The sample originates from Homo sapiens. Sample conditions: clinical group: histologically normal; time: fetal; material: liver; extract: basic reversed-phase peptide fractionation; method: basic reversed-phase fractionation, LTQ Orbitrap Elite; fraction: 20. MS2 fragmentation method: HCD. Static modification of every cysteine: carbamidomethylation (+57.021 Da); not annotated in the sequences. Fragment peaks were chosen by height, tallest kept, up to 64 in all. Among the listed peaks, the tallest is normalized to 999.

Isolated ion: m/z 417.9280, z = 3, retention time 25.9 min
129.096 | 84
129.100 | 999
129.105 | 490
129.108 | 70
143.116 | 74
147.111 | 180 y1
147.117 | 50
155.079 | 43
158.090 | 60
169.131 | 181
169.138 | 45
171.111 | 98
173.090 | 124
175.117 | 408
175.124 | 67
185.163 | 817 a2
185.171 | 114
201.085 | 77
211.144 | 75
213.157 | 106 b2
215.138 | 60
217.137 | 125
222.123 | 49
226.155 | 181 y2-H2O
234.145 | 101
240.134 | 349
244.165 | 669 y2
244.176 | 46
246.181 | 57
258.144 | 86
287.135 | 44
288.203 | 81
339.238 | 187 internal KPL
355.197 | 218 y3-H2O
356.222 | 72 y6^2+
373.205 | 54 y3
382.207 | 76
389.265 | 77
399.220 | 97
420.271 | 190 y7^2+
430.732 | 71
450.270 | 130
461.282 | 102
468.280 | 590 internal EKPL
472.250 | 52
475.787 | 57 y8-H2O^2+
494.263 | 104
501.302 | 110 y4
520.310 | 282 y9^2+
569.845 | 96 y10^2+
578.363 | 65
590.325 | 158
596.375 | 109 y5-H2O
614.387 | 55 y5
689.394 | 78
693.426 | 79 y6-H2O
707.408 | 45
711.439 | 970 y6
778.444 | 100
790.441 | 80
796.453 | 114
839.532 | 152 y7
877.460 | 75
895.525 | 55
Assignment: LVAEKPLKEPK
Certainty: 0.99
Calculated mass: 1250.7598 Da
Precursor error: +1.9 ppm
Bond coverage: 9 of 10
Source protein: Glycine--tRNA ligase (GARS1, P41250)
Stretches of unproven order: A3-E4